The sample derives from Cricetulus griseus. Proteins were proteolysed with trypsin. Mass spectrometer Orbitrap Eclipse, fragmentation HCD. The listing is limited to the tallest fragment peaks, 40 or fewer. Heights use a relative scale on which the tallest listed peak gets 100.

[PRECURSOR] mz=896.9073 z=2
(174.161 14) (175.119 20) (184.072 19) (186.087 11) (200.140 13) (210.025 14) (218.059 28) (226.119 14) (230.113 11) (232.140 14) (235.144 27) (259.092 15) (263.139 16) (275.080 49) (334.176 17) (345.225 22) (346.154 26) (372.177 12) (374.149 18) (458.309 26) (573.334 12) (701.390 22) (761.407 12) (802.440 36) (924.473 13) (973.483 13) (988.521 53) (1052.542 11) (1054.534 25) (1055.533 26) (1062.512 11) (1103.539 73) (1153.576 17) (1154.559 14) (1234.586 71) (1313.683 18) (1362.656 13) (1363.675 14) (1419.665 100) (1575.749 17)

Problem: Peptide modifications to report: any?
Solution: Yes, modified as follows: carbamidomethylation on C2.

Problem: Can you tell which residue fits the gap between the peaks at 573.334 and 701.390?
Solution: Here the gap is 128.056, a match for glutamine (Q) with its residue mass of 128.059.

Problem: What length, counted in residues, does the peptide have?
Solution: 16 residues in total.

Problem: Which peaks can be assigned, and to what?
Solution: [(175.119, "y1"), (345.225, "y3"), (458.309, "y4"), (573.334, "y5"), (701.390, "y6"), (802.440, "y7"), (988.521, "y8"), (1103.539, "y9"), (1234.586, "y10"), (1362.656, "y11"), (1419.665, "y12"), (1575.749, "y14"), (218.059, "b2"), (275.080, "b3"), (374.149, "b4"), (346.154, "a4"), (186.087, "GQ internal"), (230.113, "TQ internal")]

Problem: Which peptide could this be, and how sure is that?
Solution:
1. GC(+57.02)GVGQMDWTQDLGLR | 0.99

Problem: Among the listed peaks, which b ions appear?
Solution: b2, b3 and b4.

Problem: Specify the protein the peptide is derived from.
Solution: 182 kDa tankyrase-1-binding protein (Tnks1bp1, A0A9J7JM77), residues 1307 to 1322; it is shared, with other genes numbering 1.

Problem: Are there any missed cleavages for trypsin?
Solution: None.